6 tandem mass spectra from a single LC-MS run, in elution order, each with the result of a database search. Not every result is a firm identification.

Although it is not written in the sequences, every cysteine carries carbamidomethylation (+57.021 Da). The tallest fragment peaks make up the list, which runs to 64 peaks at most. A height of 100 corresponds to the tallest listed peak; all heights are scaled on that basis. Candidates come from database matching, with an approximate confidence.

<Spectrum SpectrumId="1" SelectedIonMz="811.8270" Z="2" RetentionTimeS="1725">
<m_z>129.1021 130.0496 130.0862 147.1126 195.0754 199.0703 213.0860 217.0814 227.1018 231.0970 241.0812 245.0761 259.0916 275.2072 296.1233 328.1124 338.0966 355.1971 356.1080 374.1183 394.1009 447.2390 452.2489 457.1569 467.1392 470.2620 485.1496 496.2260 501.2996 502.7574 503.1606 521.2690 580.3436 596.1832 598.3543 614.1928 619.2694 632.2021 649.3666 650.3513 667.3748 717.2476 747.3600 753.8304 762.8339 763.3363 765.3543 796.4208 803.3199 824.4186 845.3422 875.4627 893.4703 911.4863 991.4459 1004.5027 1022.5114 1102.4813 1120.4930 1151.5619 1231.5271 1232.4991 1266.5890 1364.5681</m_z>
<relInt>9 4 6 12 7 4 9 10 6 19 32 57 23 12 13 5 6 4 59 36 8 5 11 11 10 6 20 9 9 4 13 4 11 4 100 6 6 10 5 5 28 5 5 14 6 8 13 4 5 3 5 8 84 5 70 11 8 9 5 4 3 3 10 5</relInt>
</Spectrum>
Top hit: EEDEEPES(ph)PPEKK [99%]
Error: -0.1 ppm; Observed mass: 1621.639 Da
Identified fragments: 129.1021 y1-H2O, 130.0862 y1-NH3, 147.1126 y1, 217.0814 internal ED-CO, 227.1018 internal EP, 231.0970 a2, 241.0812 b2-H2O, 245.0761 internal ED, 259.0916 b2, 275.2072 y2, 355.1971 internal PEK, 356.1080 b3-H2O, 374.1183 b3, 394.1009 internal PES(ph), 447.2390 y8-H3PO4++, 452.2489 internal PPEK, 485.1496 b4-H2O, 496.2260 y8++, 501.2996 y4, 503.1606 b4, 580.3436 y5-H2O, 598.3543 y5, 614.1928 b5-H2O, 632.2021 b5, 667.3748 y6-H3PO4, 717.2476 internal PES(ph)PPE, 762.8339 prec-H3PO4++, 763.3363 prec-H3PO4++ isotope, 765.3543 y6, 796.4208 y7-H3PO4, 893.4703 y8-H3PO4, 991.4459 y8, 1022.5114 y9-H3PO4, 1102.4813 y9-H2O, 1120.4930 y9, 1151.5619 y10-H3PO4, 1231.5271 y10-H2O, 1232.4991 y10-NH3, 1266.5890 y11-H3PO4, 1364.5681 y11

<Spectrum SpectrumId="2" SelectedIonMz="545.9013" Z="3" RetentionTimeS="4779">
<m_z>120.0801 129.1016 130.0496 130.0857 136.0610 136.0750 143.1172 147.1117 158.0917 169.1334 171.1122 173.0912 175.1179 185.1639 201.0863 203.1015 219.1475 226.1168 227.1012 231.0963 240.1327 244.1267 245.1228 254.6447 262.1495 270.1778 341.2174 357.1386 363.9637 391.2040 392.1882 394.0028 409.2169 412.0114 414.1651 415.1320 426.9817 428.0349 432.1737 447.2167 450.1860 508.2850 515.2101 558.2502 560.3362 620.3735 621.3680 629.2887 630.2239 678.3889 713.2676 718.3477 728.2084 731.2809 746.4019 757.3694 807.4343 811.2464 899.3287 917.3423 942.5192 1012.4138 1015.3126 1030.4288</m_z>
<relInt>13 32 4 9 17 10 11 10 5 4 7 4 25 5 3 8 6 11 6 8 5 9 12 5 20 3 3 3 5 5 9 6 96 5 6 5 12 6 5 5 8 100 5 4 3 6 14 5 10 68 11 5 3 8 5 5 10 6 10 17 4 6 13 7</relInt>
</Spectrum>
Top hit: DKSDS(ph)DTEGLVFSR [55%]; else DKS(ph)DSDTEGLVFSR [45%]
Observed mass: 1634.682 Da
Identified fragments, assuming the first: 120.0801 F immonium, 143.1172 internal GL-CO, 158.0917 y1-NH3, 171.1122 internal GL, 175.1179 y1, 203.1015 internal TE-CO, 226.1168 b2-H2O, 227.1012 b2-NH3, 231.0963 internal TE, 244.1267 b2, 245.1228 y2-NH3, 254.6447 y4++, 262.1495 y2, 270.1778 internal GLV, 391.2040 y3-H2O, 392.1882 y3-NH3, 409.2169 y3, 415.1320 b7++, 508.2850 y4, 515.2101 b5-H3PO4, 621.3680 y5, 678.3889 y6, 728.2084 b6, 731.2809 b13++, 807.4343 y7, 811.2464 b7-H2O, 917.3423 b9-H3PO4, 1015.3126 b9, 1030.4288 b10-H3PO4

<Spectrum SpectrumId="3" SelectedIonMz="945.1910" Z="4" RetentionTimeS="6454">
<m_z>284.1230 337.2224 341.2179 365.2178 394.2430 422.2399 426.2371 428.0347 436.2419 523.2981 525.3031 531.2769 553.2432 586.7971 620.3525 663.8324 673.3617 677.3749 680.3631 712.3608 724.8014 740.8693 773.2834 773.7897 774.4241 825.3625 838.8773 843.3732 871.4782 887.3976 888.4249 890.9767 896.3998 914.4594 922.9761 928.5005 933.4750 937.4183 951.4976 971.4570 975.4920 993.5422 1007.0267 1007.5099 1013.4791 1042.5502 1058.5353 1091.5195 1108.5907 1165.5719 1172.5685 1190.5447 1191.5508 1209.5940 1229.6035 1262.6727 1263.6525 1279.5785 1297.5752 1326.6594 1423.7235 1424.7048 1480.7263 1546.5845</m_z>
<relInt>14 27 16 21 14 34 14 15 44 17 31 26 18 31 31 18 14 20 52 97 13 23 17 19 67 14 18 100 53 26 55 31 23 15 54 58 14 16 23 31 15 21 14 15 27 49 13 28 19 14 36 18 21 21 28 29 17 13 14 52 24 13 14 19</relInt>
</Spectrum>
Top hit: EKVVS(ph)PPAT(ph)PDNPADSPAPGPLGPPGPM(ox)GPPGPPGPPR [80%]; else EKVVS(ph)PPATPDNPADS(ph)PAPGPLGPPGPM(ox)GPPGPPGPPR [10%]
Observed mass: 3776.735 Da
Identified fragments, assuming the first: 284.1230 internal PAD, 365.2178 internal PGPL, 422.2399 internal PGPLG, 436.2419 y9++, 523.2981 y5, 525.3031 b5-H3PO4, 553.2432 internal PPGPM(ox)G, 586.7971 y12++, 620.3525 y6, 663.8324 y14++, 677.3749 y7, 680.3631 y15-CH4SO++, 712.3608 y15++, 740.8693 y16++, 774.4241 y8, 871.4782 y9, 888.4249 b8, 890.9767 y20-CH4SO++, 914.4594 y20-NH3++, 922.9761 y20++, 928.5005 y10, 971.4570 b9-H3PO4, 1007.0267 y22++, 1108.5907 y12-CH4SO, 1229.6035 y13, 1297.5752 b12-H3PO4, 1326.6594 y14, 1423.7235 y15, 1480.7263 y16

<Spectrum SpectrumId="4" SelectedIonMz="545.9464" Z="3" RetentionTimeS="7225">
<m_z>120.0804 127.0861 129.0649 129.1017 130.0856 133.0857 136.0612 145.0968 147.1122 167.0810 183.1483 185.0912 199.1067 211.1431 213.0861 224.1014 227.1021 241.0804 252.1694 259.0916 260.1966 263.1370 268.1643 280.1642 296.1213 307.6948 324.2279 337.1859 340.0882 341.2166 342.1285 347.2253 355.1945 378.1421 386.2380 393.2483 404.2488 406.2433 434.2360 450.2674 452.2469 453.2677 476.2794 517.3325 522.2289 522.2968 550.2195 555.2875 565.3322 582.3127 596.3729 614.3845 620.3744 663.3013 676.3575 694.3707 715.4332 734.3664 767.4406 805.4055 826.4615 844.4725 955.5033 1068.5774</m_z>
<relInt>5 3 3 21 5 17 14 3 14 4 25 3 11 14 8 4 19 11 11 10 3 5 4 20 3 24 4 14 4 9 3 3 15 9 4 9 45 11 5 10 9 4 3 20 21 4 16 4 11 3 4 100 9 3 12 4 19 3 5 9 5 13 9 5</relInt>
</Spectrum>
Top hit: ATS(ph)PLIEETPIGSIK [80%]; else AT(ph)SPLIEETPIGSIK [15%]
Observed mass: 1634.817 Da
Identified fragments, assuming the first: 129.1017 y1-H2O, 130.0856 y1-NH3, 145.0968 a2, 147.1122 y1, 183.1483 internal PL-CO, 199.1067 internal TP, 211.1431 internal PL, 241.0804 internal EE-H2O, 259.0916 internal EE, 260.1966 y2, 268.1643 internal PIG, 307.6948 y6++, 324.2279 internal PLI, 340.0882 b3, 347.2253 y3, 355.1945 internal PIGS, 378.1421 internal S(ph)PL, 386.2380 y4-H2O, 404.2488 y4, 452.2469 b5-H3PO4, 453.2677 internal PLIE, 517.3325 y5, 522.2289 a5, 550.2195 b5, 565.3322 b6-H3PO4, 582.3127 internal PLIEE, 596.3729 y6-H2O, 614.3845 y6, 663.3013 b6, 694.3707 b7-H3PO4, 715.4332 y7, 826.4615 y8-H2O, 844.4725 y8, 955.5033 y9-H2O, 1068.5774 y10-H2O

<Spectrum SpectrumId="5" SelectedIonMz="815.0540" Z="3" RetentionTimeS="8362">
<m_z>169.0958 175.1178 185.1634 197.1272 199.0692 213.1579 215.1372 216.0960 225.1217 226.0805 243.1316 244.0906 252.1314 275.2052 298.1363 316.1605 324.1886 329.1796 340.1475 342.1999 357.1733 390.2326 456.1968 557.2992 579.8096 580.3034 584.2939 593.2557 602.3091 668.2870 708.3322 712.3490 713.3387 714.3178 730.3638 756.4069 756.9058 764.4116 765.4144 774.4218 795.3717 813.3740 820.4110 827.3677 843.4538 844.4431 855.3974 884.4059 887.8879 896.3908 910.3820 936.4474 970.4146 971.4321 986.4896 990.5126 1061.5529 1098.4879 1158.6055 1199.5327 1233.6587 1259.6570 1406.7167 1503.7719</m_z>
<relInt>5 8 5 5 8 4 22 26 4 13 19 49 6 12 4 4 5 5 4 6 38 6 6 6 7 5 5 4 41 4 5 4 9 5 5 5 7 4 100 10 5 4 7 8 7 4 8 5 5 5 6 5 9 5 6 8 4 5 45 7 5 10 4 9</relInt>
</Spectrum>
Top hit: NEIVTDTS(ph)PFTPAFLQPDDKK [80%]; else NEIVT(ph)DTSPFTPAFLQPDDKK [10%]; else NEIVTDT(ph)SPFTPAFLQPDDKK [10%]
Observed mass: 2442.140 Da
Identified fragments, assuming the first: 169.0958 internal PA, 185.1634 internal IV-CO, 213.1579 internal IV, 215.1372 internal EI-CO, 216.0960 a2, 225.1217 internal EI-H2O, 226.0805 b2-H2O, 243.1316 internal EI, 244.0906 b2, 275.2052 y2, 316.1605 internal PAF, 324.1886 internal EIV-H2O, 329.1796 a3, 340.1475 b3-NH3, 342.1999 internal EIV, 357.1733 b3, 390.2326 y3, 557.2992 internal PAFLQ, 579.8096 y10++, 584.2939 y5-H2O, 602.3091 y5, 712.3490 y6-H2O, 713.3387 y6-NH3, 730.3638 y6, 827.3677 y14-NH3++, 843.4538 y7, 990.5126 y8, 1061.5529 y9, 1158.6055 y10, 1259.6570 y11, 1406.7167 y12, 1503.7719 y13

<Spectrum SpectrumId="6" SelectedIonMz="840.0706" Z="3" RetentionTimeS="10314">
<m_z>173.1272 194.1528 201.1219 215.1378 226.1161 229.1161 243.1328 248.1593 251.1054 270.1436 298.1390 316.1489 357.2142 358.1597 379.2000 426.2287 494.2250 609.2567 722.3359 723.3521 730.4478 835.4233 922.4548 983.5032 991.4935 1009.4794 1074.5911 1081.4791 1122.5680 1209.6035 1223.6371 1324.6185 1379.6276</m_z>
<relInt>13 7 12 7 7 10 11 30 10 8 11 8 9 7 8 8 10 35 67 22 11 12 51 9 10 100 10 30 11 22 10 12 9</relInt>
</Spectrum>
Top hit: EKVS(ph)SIDLEIDSLSSLLDDMTK [50%]; else EKVSS(ph)IDLEIDSLSSLLDDMTK [45%]
Observed mass: 2517.190 Da
Identified fragments, assuming the first: 173.1272 internal SI-CO, 201.1219 internal SI, 215.1378 internal LE-CO, 229.1161 internal ID, 243.1328 internal LE, 248.1593 y2, 298.1390 internal SID-H2O, 316.1489 internal SID, 357.2142 b3, 358.1597 internal DLE, 379.2000 y3, 426.2287 b4-H3PO4, 494.2250 y4, 609.2567 y5, 722.3359 y6, 835.4233 y7, 922.4548 y8, 983.5032 b9-H3PO4, 1009.4794 y9, 1081.4791 b9, 1122.5680 y10, 1209.6035 y11, 1324.6185 y12

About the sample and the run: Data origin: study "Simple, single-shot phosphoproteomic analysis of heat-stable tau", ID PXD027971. Species listed for the study: Macaca mulatta and Rattus norvegicus. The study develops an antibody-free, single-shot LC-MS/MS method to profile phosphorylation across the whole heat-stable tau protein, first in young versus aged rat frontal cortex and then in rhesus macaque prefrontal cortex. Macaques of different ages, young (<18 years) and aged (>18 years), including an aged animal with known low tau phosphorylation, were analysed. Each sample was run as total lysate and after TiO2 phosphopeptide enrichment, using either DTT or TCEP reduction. Conditions of this sample: material: dorsolateral prefrontal cortex; time: 25.3 years of age; age group: aged; extract: heat-stable fraction, TiO2 phosphopeptide enrichment. The proteins were cleaved with trypsin. The experiment used Q Exactive as its mass spectrometer.